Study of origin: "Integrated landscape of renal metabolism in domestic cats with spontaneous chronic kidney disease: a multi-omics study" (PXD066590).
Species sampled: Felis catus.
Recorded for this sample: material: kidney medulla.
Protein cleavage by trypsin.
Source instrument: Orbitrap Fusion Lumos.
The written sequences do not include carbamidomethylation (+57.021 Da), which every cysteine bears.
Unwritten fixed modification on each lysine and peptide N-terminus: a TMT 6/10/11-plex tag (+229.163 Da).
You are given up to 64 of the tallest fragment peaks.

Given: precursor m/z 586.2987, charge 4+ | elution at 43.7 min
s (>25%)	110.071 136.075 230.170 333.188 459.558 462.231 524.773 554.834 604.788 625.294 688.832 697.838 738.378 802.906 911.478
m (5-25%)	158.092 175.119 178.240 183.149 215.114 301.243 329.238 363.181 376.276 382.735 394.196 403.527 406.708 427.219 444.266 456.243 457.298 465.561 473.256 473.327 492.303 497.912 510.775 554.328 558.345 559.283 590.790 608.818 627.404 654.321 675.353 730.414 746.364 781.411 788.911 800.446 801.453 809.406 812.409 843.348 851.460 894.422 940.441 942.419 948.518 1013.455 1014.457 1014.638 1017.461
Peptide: VDSSGHVHCVSPLLYETGR
Certainty: 99%
Formula: C98[13C]4H161N28[15N]O32S; Precursor error: -1.3 ppm; Intensity explained: 62%; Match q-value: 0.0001; Protein match: Sushi domain containing 2 (SUSD2, A0ABI7ZJR8); Position in protein: 108-126; Protein's organism: Felis catus; Measured neutral mass: 2341.166 Da; Order not shown by the fragments: S3-G5, T17-G18
Identified fragments: 110.07 = imm(H) | 136.08 = imm(Y) | 158.09 = y(1)-17 | 175.12 = y(1) | 215.11 = y(2)-17 | 230.17 = cleaved tag | 301.24 = a(1) | 329.24 = b(1) | 333.19 = y(3) | 403.53 = b(9)^3 | 406.71 = b(6)^2 | 444.27 = b(2) | 456.24 = b(7)^2 | 462.23 = y(4) | 465.56 = b(11)^3 | 497.91 = b(12)^3 | 524.77 = b(8)^2 | 604.79 = b(9)^2 | 625.29 = y(5) | 654.32 = b(10)^2 | 675.35 = b(5) | 688.83 = b(11)-18^2 | 697.84 = b(11)^2 | 738.38 = y(6) | 746.36 = b(12)^2 | 802.91 = b(13)^2 | 812.41 = b(6) | 851.46 = y(7) | 911.48 = b(7) | 948.52 = y(8)